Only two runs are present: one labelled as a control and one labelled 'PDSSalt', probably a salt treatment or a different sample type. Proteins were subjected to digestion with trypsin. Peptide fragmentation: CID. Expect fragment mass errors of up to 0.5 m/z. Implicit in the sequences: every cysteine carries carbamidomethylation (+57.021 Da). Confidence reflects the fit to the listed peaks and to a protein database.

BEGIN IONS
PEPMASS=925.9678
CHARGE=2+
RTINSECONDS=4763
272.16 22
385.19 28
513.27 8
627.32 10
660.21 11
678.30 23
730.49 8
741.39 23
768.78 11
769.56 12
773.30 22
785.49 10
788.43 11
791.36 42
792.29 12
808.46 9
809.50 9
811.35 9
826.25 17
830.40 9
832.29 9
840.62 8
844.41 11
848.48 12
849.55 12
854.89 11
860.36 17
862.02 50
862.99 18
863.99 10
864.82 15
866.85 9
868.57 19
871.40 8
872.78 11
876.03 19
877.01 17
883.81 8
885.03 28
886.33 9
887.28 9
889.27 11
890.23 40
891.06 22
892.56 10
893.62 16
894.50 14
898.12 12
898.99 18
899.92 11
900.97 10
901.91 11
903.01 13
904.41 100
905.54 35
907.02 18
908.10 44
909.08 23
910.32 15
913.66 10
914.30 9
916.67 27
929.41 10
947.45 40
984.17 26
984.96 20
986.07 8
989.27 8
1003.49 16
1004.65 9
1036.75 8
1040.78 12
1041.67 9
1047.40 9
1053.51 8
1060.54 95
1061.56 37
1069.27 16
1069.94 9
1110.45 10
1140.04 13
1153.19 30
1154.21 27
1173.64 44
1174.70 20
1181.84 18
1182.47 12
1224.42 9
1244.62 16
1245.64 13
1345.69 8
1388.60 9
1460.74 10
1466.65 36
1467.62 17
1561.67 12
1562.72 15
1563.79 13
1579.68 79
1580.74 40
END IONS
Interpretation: AGDFDTALGVYNEIIPR
Match confidence: 0.99
Formula: C83H127N21O27; Matched intensity: 52%; Stretches of unproven order: D3-F4, E13-I14, P16-R17
Annotation:
m/z 272.16: y2
m/z 385.19: y3
m/z 627.32: y5
m/z 741.39: y6
m/z 904.41: y7
m/z 1003.49: y8
m/z 1060.54: y9
m/z 1173.64: y10
m/z 1244.62: y11
m/z 1345.69: y12
m/z 1460.74: y13
m/z 862.02: y15^2
m/z 890.23: y16^2
m/z 678.30: b7
m/z 791.36: b8
m/z 848.48: b9
m/z 947.45: b10
m/z 1110.45: b11
m/z 1466.65: b14
m/z 1579.68: b15
m/z 660.21: b7-18
m/z 773.30: b8-18
m/z 830.40: b9-18
m/z 929.41: b10-18
m/z 1561.67: b15-18
m/z 1562.72: b15-17
m/z 792.29: b8 M+1
m/z 905.54: y7 M+1
m/z 1004.65: y8 M+1
m/z 1061.56: y9 M+1
m/z 1174.70: y10 M+1
m/z 1245.64: y11 M+1
m/z 1467.62: b14 M+1
m/z 1563.79: b15-17 M+1
m/z 1580.74: b15 M+1